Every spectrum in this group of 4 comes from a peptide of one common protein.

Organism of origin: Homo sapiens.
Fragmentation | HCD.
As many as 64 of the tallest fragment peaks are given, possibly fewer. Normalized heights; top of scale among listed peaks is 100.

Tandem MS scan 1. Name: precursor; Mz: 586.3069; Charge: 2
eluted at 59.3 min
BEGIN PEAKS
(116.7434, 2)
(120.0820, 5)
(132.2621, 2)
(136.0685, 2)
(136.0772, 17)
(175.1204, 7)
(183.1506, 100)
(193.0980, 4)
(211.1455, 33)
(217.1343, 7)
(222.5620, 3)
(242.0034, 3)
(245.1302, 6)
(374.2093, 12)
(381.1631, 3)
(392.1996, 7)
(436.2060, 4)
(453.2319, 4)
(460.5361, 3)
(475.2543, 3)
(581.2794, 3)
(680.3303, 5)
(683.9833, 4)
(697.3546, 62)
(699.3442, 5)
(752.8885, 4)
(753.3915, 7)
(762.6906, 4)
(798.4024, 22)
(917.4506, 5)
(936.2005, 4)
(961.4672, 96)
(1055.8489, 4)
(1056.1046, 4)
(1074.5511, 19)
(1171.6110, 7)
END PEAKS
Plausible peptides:
- PIYTPFFMR (0.99)
Fragment matches:
120.08  F immonium
136.08  Y immonium
175.12  y1
183.15  a2
211.15  b2
217.13  int. PF-CO
245.13  int. PF
374.21  b3
392.20  int. PFF
436.21  y3-NH3
453.23  y3
475.25  b4
680.33  y5-NH3
697.35  y5
798.40  y6
961.47  y7
1074.55  y8
1171.61  p

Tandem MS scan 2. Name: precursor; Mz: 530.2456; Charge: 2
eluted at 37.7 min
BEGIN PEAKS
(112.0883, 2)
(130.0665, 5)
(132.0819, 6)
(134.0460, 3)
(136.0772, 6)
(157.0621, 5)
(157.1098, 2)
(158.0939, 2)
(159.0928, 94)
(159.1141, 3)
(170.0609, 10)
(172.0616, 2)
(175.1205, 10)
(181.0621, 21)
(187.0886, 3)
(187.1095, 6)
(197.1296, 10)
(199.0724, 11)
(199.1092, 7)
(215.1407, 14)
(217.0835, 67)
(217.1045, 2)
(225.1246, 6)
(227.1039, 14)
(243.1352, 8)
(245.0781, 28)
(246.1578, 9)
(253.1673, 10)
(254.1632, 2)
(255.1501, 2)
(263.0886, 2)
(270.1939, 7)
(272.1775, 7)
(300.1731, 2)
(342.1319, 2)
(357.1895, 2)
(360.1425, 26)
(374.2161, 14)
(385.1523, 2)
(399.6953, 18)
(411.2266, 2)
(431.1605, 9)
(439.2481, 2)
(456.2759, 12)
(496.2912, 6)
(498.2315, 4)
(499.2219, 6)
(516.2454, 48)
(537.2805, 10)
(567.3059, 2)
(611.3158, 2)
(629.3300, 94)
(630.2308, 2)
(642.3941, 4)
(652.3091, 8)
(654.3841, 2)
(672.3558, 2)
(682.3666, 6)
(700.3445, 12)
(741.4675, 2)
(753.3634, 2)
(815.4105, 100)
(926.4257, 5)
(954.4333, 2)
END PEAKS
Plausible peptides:
- DEWLRPED (0.99)
Fragment matches:
112.09  R-NH3 immonium
134.05  y1
159.09  W immonium
199.11  int. PE-CO
217.08  a2
227.10  int. PE
245.08  b2
254.16  int. RP
263.09  y2
270.19  int. LR
272.18  int. WL-CO
300.17  int. WL
342.13  y3-H2O
360.14  y3
399.70  y6-NH3++
431.16  b3
456.28  int. WLR
496.29  int. LRPE
498.23  y4-H2O
499.22  y4-NH3
516.25  y4
611.32  y5-H2O
629.33  y5
672.36  a5
700.34  b5
815.41  y6

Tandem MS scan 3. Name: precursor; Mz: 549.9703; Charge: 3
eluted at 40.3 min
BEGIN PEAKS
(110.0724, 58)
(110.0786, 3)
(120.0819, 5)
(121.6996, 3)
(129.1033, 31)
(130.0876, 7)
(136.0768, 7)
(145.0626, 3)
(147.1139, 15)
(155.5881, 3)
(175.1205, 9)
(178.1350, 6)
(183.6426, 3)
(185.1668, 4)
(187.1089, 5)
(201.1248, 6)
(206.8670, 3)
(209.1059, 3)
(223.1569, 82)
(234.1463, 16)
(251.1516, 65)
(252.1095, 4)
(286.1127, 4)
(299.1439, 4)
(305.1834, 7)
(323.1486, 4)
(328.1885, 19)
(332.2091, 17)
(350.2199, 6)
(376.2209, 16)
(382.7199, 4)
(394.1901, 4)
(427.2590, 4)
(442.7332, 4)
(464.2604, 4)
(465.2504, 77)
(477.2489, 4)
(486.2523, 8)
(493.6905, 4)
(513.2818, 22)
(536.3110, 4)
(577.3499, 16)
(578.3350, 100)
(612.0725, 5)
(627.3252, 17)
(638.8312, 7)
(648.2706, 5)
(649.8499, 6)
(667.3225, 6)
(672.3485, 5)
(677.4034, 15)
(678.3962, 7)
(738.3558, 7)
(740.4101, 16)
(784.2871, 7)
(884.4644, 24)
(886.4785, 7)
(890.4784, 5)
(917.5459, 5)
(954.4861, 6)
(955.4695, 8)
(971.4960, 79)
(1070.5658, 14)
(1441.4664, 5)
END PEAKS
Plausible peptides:
- HIVN[Deamidated]IVSGSLNHAASK (0.99)
Fragment matches:
110.07  H immonium
129.10  y1-H2O
130.09  y1-NH3
145.06  int. SG
147.11  y1
187.11  int. VS
201.12  int. SL
209.11  int. HA
223.16  a2
234.15  y2
251.15  b2
252.11  int. NH
305.18  y3
323.15  int. NHA
328.19  int. IVN[Deamidated]
332.21  b3-H2O
350.22  b3
376.22  y4
382.72  b7++
427.26  int. VN[Deamidated]IV
442.73  y9++
465.25  b4
477.25  y10-H2O++
486.25  y10++
513.28  y5
578.34  b5
627.33  y6
677.40  b6
740.41  y7
884.46  y9
890.48  b9-H2O
971.50  y10
1070.57  y11

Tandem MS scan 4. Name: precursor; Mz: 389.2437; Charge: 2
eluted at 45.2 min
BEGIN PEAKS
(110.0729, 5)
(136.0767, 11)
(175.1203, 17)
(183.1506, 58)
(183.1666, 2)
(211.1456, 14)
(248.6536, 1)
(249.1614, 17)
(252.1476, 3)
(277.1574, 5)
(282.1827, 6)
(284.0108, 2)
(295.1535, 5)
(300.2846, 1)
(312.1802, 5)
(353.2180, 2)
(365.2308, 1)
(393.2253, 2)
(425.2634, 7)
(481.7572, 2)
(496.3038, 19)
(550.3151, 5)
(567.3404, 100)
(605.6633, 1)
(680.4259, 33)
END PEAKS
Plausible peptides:
- PIAALHR (0.99)
Fragment matches:
110.07  H immonium
175.12  y1
183.15  a2
211.15  b2
248.65  y4++
282.18  b3
295.15  y2-NH3
312.18  y2
353.22  b4
393.23  int. AALH
425.26  y3
496.30  y4
550.32  y5-NH3
567.34  y5
680.43  y6

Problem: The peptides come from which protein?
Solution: Serine--tRNA ligase, cytoplasmic (SARS1, P49591).

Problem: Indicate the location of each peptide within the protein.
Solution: PIYTPFFMR (222-230), PIAALHR (275-281), DEWLRPED (282-289), HIVNIVSGSLNHAASK (360-375).

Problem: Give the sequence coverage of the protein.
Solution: Of 514 residues, they cover 40 (8%).